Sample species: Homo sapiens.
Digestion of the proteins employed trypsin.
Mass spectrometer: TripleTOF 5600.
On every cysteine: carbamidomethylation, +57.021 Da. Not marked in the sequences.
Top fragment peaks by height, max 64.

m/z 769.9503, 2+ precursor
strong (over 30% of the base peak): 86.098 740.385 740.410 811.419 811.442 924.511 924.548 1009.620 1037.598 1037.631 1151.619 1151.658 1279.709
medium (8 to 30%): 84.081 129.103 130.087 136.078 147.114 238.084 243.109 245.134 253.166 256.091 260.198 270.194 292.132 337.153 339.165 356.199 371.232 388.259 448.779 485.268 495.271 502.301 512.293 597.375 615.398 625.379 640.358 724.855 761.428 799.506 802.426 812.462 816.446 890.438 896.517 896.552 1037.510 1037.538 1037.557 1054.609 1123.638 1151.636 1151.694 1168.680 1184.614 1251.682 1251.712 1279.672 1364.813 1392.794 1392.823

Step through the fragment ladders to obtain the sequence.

Precursor neutral mass is 1537.886 Da (m/z 769.9503, charge state 2+).

y ions read from the C-terminal end; the starting point is water plus a proton (19.018):
y1 147.114: +128.096 = K
y2 260.198: +113.084 = L/I
y3 388.259: +128.061 = Q
y4 502.301: +114.042 = N
y 799.506: +297.205 = residues left unassigned
Delta mass, final y ion to intact peptide (MH+): 739.39 = residues left unassigned

b series, read from the N-terminus, starting from a proton (1.007):
b2 270.194: +269.187 = a gap consistent with L/I + R
b4 512.293: +242.099 = a gap consistent with N + Q
b5 625.379: +113.086 = L/I
b6 740.410: +115.031 = D
b7 811.442: +71.032 = A
b8 924.511: +113.069 = L/I
b9 1037.598: +113.087 = L/I
b10 1151.658: +114.060 = N
b11 1279.709: +128.051 = Q
b12 1392.794: +113.085 = L/I
MH+ minus water minus the last b ion: 128.09 = K

Together the steps give [269.187 Da][242.099 Da]LDALLNQLK, with each open stretch written as its mass. Each L may be isoleucine.

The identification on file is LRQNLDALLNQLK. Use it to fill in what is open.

Gap 269.187 -> LR (269.185)
Gap 242.099 -> QN (242.102)
Whole peptide: calculated 1537.894 Da, measured 1537.886.

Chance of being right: 0.99
Assigned peaks: imm K-NH3 at 84.081, imm L/I at 86.098, y1-H2O+ at 129.103, y1-NH3+ at 130.087, y1+ at 147.114, QN internal at 243.109, b2-NH3+ at 253.166, y2+ at 260.198, b2+ at 270.194, y3-NH3+ at 371.232, y3+ at 388.259, y4-NH3+ at 485.268, b4-NH3+ at 495.271, y4+ at 502.301, b4+ at 512.293, b5+ at 625.379, b11++ at 640.358, b6+ at 740.410, prec-NH3++ at 761.428, y7+ at 799.506, b7+ at 811.442, y8-H2O+ at 896.517, b8+ at 924.511, y9-H2O+ at 1009.620, b9+ at 1037.598, y10-H2O+ at 1123.638, b10+ at 1151.658, y11-H2O+ at 1251.712, b11+ at 1279.709, a12+ at 1364.813, b12+ at 1392.794